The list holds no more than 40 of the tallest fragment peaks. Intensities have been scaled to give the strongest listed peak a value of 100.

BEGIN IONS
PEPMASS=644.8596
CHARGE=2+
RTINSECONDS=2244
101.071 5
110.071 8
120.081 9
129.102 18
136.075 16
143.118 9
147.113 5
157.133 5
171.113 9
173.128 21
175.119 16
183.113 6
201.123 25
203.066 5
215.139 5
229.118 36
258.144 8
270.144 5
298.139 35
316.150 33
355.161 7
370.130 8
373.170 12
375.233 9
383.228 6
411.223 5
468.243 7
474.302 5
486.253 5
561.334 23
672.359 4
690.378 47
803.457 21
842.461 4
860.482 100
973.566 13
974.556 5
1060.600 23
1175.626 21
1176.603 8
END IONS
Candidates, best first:
1. IDSLGIESVSIR, probability 99%
Chemical formula: C55H97N15O20
Matched intensity: 76%
Cleavages seen: 10 of 11
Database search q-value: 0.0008
Order not fixed by the main ion series: S10-I11
Peak annotations: 175.119 [y1]; 375.233 [y3]; 474.302 [y4]; 561.334 [y5]; 690.378 [y6]; 803.457 [y7]; 860.482 [y8]; 973.566 [y9]; 1060.600 [y10]; 1175.626 [y11]; 229.118 [b2]; 316.150 [b3]; 486.253 [b5]; 298.139 [b3-H2O]; 411.223 [b4-H2O]; 468.243 [b5-H2O]; 201.123 [a2]; 143.118 [int(LG-CO)]; 171.113 [int(LG)]; 203.066 [int(DS)]; 258.144 [int(SLG)]; 373.170 [int(DSLG)]

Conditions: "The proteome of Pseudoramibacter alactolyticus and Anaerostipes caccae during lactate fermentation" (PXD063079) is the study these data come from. Species listed for the study: Anaerostipes caccae and Pseudoramibacter alactolyticus. Sample conditions: material: cells; time: mid-exponential phase. Cleavage enzyme: trypsin. The spectra come from Q Exactive, and fragmentation was by HCD.